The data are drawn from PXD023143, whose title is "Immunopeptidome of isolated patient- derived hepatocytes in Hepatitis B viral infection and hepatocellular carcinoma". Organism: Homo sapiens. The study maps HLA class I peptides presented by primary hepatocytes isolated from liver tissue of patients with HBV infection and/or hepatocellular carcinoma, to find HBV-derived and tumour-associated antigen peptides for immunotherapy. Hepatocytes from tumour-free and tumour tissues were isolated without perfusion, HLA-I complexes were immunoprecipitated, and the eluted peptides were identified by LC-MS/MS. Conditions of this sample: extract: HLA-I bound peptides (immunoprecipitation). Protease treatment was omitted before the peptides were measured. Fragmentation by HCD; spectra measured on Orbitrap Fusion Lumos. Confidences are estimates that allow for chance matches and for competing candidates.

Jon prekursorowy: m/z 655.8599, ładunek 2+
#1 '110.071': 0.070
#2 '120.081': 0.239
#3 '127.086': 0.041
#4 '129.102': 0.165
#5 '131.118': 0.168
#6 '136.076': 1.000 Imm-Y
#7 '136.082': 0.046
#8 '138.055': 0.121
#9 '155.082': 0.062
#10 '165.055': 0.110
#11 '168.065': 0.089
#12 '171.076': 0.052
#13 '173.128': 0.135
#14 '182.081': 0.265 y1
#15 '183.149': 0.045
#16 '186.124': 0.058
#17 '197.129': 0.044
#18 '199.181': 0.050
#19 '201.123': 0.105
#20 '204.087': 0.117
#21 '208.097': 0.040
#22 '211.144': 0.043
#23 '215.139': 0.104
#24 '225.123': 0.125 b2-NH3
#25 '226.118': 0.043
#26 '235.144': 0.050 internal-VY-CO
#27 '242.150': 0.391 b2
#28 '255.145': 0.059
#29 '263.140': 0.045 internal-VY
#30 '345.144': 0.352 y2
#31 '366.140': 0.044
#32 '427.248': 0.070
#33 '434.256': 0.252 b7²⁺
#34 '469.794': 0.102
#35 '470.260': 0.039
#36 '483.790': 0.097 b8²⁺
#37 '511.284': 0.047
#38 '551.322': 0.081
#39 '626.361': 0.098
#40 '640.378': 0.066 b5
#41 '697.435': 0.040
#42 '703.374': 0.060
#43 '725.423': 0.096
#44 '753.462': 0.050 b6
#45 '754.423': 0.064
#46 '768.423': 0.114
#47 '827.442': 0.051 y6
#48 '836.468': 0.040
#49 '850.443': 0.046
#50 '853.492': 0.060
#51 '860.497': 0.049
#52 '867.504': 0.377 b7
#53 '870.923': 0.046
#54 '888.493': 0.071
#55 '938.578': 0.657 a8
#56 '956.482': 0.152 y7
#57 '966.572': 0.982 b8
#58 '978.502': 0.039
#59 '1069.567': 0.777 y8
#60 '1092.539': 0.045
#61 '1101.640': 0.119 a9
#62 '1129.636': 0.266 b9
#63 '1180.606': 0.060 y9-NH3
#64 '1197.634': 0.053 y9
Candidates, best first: {"LQLERINVYY": 0.99}
Modifications: none | Chemical formula: C61H95N15O17 | Intensity explained: 66% | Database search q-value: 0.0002 | Observed mass: 1309.705 Da | Order not fixed by the main ion series: none